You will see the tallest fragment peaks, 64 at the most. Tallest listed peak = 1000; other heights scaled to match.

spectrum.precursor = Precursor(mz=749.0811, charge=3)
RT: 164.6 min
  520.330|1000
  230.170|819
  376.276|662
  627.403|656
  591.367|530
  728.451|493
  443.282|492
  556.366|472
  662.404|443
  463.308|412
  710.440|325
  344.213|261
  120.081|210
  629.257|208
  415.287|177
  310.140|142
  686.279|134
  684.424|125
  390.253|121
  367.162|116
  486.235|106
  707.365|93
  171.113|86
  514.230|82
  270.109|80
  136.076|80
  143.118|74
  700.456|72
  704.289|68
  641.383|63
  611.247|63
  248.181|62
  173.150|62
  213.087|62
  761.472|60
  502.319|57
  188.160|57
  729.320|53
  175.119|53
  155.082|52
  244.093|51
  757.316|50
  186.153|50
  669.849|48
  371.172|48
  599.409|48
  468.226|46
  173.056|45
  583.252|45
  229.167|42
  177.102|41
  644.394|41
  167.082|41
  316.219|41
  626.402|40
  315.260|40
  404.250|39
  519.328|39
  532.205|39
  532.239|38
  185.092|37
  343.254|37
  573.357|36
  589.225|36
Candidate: (tmt)-NVLATPPDGFDGAVAAGSK(tmt), probability 0.99
Mods: a TMT 6/10/11-plex tag on the N-terminus and a TMT 6/10/11-plex tag on K19
Chemical formula: C94[13C]8H163N23[15N]2O31
Calculated monoisotopic mass: 2244.2156 Da
Error: +2.6 ppm
Explained intensity: 82%
Bonds covered: 11 of 18
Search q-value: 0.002
From protein: Putative formate/nitrite transporter (NAR3, R1B4P7)
Neutral mass: 2244.221 Da
Termini: one end was not made by the enzyme
Assignments: imm(F) (120.081); int AV-CO (143.118); int AV (171.113); int DG (173.056); int PD-CO (185.092); int PD (213.087); intact tag (230.170); int DGA (244.093); int PDG (270.109); int PPD (310.140); a1 (316.219); b1 (344.213); int PPDG (367.162); y1 (376.276); a2 (415.287); b2 (443.282); y2 (463.308); y3-H2O (502.319); int PPDGF (514.230); y3 (520.330); int PDGFD (532.205); b3 (556.366); y4-H2O (573.357); int PDGFDG (589.225); y4 (591.367); a4 (599.409); b4 (627.403); int PPDGFD (629.257); y5-H2O (644.394); y5 (662.404); a5 (700.456); b5-H2O (710.440); b5 (728.451); y6 (761.472)

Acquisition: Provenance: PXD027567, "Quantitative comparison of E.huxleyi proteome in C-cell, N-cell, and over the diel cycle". The sample comes from Emiliania huxleyi. Cleaved with trypsin. Fragmentation: HCD; instrument: Q Exactive HF.